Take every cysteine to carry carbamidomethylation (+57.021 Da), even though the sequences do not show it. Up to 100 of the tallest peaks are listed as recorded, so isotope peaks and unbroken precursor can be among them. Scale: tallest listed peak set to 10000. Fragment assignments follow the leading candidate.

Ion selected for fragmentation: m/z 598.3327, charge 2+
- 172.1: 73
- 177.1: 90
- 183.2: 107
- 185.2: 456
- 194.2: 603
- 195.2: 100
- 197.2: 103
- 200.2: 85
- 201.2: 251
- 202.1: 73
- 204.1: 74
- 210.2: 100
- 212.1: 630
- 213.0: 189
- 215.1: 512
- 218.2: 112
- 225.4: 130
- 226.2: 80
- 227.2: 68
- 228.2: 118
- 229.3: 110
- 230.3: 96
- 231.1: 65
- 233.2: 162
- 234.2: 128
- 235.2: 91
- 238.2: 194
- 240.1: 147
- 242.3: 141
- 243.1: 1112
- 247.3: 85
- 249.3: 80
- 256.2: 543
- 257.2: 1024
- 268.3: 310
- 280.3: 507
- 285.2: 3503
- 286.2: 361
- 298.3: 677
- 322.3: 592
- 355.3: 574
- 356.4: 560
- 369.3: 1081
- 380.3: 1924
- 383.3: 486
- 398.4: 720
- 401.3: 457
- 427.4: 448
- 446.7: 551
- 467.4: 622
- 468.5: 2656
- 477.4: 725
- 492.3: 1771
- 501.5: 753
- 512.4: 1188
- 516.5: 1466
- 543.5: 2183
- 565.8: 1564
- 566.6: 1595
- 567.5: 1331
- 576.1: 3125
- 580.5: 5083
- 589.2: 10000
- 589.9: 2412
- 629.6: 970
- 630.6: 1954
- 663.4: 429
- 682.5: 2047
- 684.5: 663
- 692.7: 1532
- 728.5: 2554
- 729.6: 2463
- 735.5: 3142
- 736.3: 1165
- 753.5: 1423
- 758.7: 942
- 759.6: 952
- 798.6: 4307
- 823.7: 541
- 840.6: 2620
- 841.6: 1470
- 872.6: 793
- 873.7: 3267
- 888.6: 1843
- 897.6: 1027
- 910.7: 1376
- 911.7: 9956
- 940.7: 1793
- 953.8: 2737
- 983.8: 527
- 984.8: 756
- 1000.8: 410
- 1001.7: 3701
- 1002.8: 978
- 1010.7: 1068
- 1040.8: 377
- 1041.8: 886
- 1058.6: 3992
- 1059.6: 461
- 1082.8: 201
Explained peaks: y_2 +TK(+8.01) 256.2 | y_3 +V 355.3 | y_4 +I 468.5 | y_7 +SQD 798.6 | y_8 +I 911.7 | y_9 +F 1058.6 | b_2 +HF 285.2 | b_3 +I 398.4 | b_6 +SQD 728.5 | b_8 +IV 940.7 | y_9-H2O 1040.8 | b_3-H2O 380.3 | b_4-H2O 467.4 | b_7-H2O 823.7 | a_2 257.2 | precursor-H2O^2 589.2 | y_9+i 1059.6
Peptide matches:
1. HFISQDIVTK(+8.01) (firm)
Modified residues: a heavy SILAC label on K10
Monoisotopic mass: 1194.6488 Da
Precursor mass error: +1.7 ppm
Stretches of unproven order: S4-D6, T9-K10

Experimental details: Origin (species): Staphylococcus aureus subsp. aureus str. Newman. Sample conditions: strain: Newman; material: cells; medium: chemically defined medium without methionine; treatment: methionine addition after methionine deprivation; dose: 10 mM methionine. Peptides were produced with trypsin as the protease. MS2 resolution: low (0.5 m/z tolerance).